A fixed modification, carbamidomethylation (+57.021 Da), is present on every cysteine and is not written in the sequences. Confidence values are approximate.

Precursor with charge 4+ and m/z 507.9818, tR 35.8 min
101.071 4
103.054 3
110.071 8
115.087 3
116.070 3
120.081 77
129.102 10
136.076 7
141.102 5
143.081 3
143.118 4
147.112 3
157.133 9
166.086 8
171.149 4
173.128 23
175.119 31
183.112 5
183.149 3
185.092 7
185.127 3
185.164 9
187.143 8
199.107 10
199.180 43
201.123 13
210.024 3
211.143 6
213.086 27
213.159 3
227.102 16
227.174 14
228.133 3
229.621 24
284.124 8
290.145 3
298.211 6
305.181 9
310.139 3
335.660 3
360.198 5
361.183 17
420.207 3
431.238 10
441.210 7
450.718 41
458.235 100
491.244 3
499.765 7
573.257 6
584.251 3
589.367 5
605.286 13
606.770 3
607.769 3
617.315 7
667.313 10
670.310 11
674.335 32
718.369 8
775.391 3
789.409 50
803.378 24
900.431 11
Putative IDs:
- TVDHMKDEAANFPDPADR [0.99]
Precursor error: -1.3 ppm; Intensity explained: 47%; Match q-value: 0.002; Residues whose order the peaks leave open: T1-V2, D3-M5, K6-N11
Annotated peaks: 175.119: y1; 290.145: y2; 361.183: y3; 458.235: y4; 229.621: y4 2+; 573.257: y5; 670.310: y6; 335.660: y6 2+; 201.123: b2; 584.251: b5; 606.770: b11 2+; 441.210: y4-NH3; 183.112: b2-H2O; 173.128: a2; 115.087: int(AA-CO); 143.081: int(AA); 185.092: int(PD-CO); 213.086: int(PD); 284.124: int(DPA); 310.139: int(PDP); 110.071: imm(H); 120.081: imm(F)
Likely interfering peptide: LIALNADTGK (2+, m/z 508.29): 147.112: y1; 227.174: b2; 298.211: b3; 305.181: y3; 420.207: y4; 491.244: y5; 605.286: y6; 718.369: y7; 789.409: y8

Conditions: Digestion of the proteins employed trypsin. Acquisition instrument: Q Exactive.